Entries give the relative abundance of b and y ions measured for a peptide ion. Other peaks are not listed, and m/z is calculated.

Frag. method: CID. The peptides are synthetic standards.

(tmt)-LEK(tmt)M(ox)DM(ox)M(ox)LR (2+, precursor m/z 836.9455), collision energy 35
343.254:45 b1 | 472.297:136 b2 | 546.312:23 b5++ | 582.274:704 y4
601.301:114 y7++ | 665.822:23 y8++ | 697.301:45 y5 | 749.890:45 b8++
829.555:23 b3 | 976.590:23 b4 | 1091.617:999 b5 | 1201.594:68 y7
1330.637:23 y8 | 1498.772:68 b8

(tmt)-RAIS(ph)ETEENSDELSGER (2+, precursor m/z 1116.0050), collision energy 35
361.183:30 y3 | 386.271:110 b1 | 446.704:10 y8++ | 448.215:50 y4
457.308:50 b2 | 503.725:20 y9++ | 561.299:170 y5 | 570.393:190 b3
632.768:40 y11++ | 670.308:20 b9++ | 690.342:999 y6 | 713.824:10 b10++
747.813:20 y13++ | 771.338:50 b11++ | 805.369:70 y7 | 831.312:20 y14++
835.859:100 b12++ | 866.433:70 b5 | 887.854:60 y15++ | 892.401:110 y8
923.373:90 y16++ | 967.481:70 b6 | 1006.444:420 y9 | 1096.524:70 b7
1135.486:170 y10 | 1225.566:110 b8 | 1264.529:100 y11 | 1339.609:50 b9
1365.576:160 y12 | 1426.641:20 b10 | 1494.619:140 y13 | 1541.668:450 b11
1661.617:110 y14 | 1670.711:50 b12 | 1783.795:20 b13 | 1845.739:70 y16

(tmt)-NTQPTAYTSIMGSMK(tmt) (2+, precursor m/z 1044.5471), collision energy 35
344.213:110 b1 | 376.276:120 y1 | 445.261:150 b2 | 507.316:90 y2
573.319:579 b3 | 594.348:80 y3 | 651.370:280 y4 | 670.372:20 b4
758.391:10 y12++ | 771.420:130 b5 | 782.410:370 y5 | 842.457:230 b6
895.494:120 y6 | 982.526:230 y7 | 1005.520:230 b7 | 1083.574:320 y8
1106.568:100 b8 | 1193.600:90 b9 | 1246.637:320 y9 | 1306.684:120 b10
1317.674:150 y10 | 1418.722:60 y11 | 1437.724:110 b11 | 1494.746:40 b12
1515.775:999 y12 | 1581.778:40 b13 | 1643.833:50 y13 | 1712.818:50 b14
1744.881:70 y14

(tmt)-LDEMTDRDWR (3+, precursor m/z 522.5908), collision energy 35
316.667:20 y4++ | 361.198:430 y2 | 458.281:60 b2 | 490.224:30 y7++
545.774:30 b7++ | 554.746:30 y8++ | 587.324:40 b3 | 603.287:999 b8++
696.327:10 b9++ | 718.364:10 b4 | 934.439:20 b6

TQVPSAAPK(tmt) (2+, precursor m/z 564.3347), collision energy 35
230.114:360 b2 | 329.182:400 b3 | 376.276:30 y1 | 400.247:320 y6++
426.235:20 b4 | 449.782:320 y7++ | 473.328:410 y2 | 513.267:20 b5
513.811:30 y8++ | 544.366:220 y3 | 584.304:100 b6 | 615.403:30 y4
655.341:200 b7 | 702.435:20 y5 | 799.488:999 y6 | 898.556:60 y7

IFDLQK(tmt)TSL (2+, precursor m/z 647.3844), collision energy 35
219.134:21 y2 | 261.160:86 b2 | 320.182:97 y3 | 376.187:322 b3
403.253:21 y5++ | 459.795:75 y6++ | 487.797:54 b6++ | 489.271:247 b4
517.308:344 y7++ | 538.321:601 b7++ | 581.837:999 b8++ | 617.329:226 b5
677.440:419 y4 | 805.498:301 y5 | 918.582:86 y6 | 974.587:118 b6
1033.609:118 y7 | 1075.635:11 b7

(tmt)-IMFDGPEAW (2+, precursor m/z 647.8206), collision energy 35
205.097:216 y1 | 276.134:81 y2 | 343.254:81 b1 | 405.177:27 y3
474.295:135 b2 | 502.230:135 y4 | 559.251:108 y5 | 621.363:351 b3
674.278:162 y6 | 736.390:81 b4 | 793.412:135 b5 | 821.346:54 y7
952.387:81 y8 | 1019.507:216 b7 | 1090.544:999 b8

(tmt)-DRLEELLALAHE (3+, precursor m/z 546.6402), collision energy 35
285.119:60 y2 | 356.156:20 y3 | 372.216:20 b4++ | 436.737:30 b5++
469.241:10 y4 | 493.279:30 b6++ | 549.821:20 b7++ | 585.340:300 b8++
641.882:470 b9++ | 653.362:10 y6 | 677.401:999 b10++ | 743.425:10 b4
745.930:20 b11++

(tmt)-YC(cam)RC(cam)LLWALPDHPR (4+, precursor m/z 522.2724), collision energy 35
175.119:20 y1 | 205.119:20 y3++ | 272.172:40 y2 | 311.159:230 y5++
367.701:20 y6++ | 368.870:10 y9+++ | 406.565:10 y10+++ | 409.231:110 y3
491.744:20 b5++ | 496.259:20 y8++ | 511.942:30 y12+++ | 548.286:80 b6++
552.801:10 y9++ | 605.639:30 b12+++ | 621.310:460 y5 | 637.990:10 b13+++
641.325:150 b7++ | 676.844:999 b8++ | 733.386:430 b9++ | 734.394:180 y6
839.426:40 b11++

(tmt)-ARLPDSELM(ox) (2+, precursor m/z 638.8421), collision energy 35
391.740:999 b5++ | 499.777:726 b7++ | 556.319:908 b8++ | 782.472:182 b5
998.547:182 b7 | 1111.631:182 b8